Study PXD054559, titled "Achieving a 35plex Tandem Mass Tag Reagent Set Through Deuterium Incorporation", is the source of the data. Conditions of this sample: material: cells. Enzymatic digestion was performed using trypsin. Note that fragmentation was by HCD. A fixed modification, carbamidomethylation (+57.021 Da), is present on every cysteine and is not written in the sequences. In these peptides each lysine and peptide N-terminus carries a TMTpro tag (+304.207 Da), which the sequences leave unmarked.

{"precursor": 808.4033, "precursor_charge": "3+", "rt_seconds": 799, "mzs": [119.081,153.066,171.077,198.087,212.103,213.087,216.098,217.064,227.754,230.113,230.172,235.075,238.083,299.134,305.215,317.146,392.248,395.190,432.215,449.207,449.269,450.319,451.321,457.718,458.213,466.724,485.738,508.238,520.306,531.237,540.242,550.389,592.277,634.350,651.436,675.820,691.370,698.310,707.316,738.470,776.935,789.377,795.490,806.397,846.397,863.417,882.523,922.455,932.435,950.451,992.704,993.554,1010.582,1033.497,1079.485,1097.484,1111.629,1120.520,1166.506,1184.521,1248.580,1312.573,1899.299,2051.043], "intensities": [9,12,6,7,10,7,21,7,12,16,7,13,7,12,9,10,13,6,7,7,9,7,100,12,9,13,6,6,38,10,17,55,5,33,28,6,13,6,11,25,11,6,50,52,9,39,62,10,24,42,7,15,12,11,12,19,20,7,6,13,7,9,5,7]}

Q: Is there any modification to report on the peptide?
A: Yes, this peptide has oxidation on M9.

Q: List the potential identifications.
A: SGANGDGSM(ox)SQTQSGSTVK
Est. probability: 99%

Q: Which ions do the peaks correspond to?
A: y1 at 451.321 | y2 at 550.389 | y3 at 651.436 | y4 at 738.470 | y5 at 795.490 | y6 at 882.523 | y7 at 1010.582 | y8 at 1111.629 | b1 at 392.248 | b2 at 449.269 | b3 at 520.306 | b4 at 634.350 | b5 at 691.370 | b6 at 806.397 | b7 at 863.417 | b8 at 950.451 | b9 at 1097.484 | b10 at 1184.521 | b11 at 1312.573 | y7-NH3 at 993.554 | b6-NH3 at 789.377 | b7-NH3 at 846.397 | b8-H2O at 932.435 | b9-H2O at 1079.485 | b10-CH4SO at 1120.520 | b10-H2O at 1166.506 | b11-CH4SO at 1248.580 | a8 at 922.455 | int SQ-H2O at 198.087 | int QT-H2O at 212.103 | int SQ at 216.098 | int SM(ox)-H2O at 217.064 | int QT at 230.113 | int SM(ox) at 235.075 | int SQT-H2O at 299.134 | int SQT at 317.146 | cleaved tag at 305.215

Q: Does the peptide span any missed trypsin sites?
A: None present.